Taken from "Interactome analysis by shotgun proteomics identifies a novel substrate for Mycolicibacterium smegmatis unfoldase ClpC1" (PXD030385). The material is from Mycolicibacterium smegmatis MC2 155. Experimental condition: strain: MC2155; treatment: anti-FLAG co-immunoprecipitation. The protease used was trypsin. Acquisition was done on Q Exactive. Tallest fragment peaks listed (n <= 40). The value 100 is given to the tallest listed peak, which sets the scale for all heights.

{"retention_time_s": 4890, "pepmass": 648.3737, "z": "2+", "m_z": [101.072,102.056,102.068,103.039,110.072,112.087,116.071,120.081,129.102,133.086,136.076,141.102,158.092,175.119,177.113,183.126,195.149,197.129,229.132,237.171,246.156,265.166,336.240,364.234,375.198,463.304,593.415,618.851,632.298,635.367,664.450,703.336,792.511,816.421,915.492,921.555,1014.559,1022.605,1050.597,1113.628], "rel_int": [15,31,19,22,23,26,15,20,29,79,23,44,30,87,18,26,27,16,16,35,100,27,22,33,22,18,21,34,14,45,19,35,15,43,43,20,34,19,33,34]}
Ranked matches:
- (+26.02)-RVVVLAQEEAR | 0.90
Theoretical neutral mass: 1294.7357 Da
Cleavages seen: 10 of 10
Source protein: ATP-dependent Clp protease ATP-binding subunit ClpC1 (clpC1, A0R574)
Protein positions: 11-21
Species: Mycolicibacterium smegmatis
Precursor neutral mass: 1294.733 Da
Explained peaks: 175.119 y1, 246.156 y2, 375.198 y3, 632.298 y5, 703.336 y6, 816.421 y7, 915.492 y8, 1014.559 y9, 1113.628 y10, 183.126 b1, 593.415 b5, 664.450 b6, 792.511 b7, 921.555 b8, 1050.597 b9, 158.092 y1-NH3, 229.132 y2-NH3, 265.166 b2-NH3, 364.234 b3-NH3, 463.304 b4-NH3, 1022.605 a9, 101.072 immonium Q, 102.056 immonium E, 112.087 immonium R-NH3